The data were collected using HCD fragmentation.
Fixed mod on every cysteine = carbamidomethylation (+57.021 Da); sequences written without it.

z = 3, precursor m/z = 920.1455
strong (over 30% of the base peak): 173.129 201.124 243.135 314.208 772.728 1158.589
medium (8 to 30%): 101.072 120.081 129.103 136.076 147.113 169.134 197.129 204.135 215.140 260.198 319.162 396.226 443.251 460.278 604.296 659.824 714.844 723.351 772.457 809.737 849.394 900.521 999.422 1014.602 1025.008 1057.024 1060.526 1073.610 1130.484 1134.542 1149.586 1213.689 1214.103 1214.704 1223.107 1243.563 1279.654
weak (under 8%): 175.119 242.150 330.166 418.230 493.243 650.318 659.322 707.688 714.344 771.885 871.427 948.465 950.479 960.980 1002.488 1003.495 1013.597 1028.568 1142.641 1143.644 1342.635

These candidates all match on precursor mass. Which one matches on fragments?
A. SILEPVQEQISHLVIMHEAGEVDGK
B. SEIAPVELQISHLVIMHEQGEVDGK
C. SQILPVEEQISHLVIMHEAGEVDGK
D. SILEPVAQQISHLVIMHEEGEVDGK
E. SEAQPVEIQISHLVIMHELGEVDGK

It's D: SILEPVAQQISHLVIMHEEGEVDGK. A count of matched b and y ions gives 12 for A, 6 for B, 5 for C, 17 for D and 5 for E.

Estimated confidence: firm
Fragment matches: Q immonium 101.072, y1-H2O 129.103, y1 147.113, int(PV-CO) 169.134, a2 173.129, int(PV) 197.129, b2 201.124, y2 204.135, int(LE-CO) 215.140, int(QI) 242.150, int(LE) 243.135, b3 314.208, y3 319.162, int(PVAQ) 396.226, y4 418.230, b4 443.251, y6 604.296, y17^2+ 960.980, y18^2+ 1025.008, y19^2+ 1060.526, y10 1130.484, y21-H2O^2+ 1149.586, y21^2+ 1158.589, y22-H2O^2+ 1214.103, y22^2+ 1223.107, y11 1243.563, y23^2+ 1279.654, y12 1342.635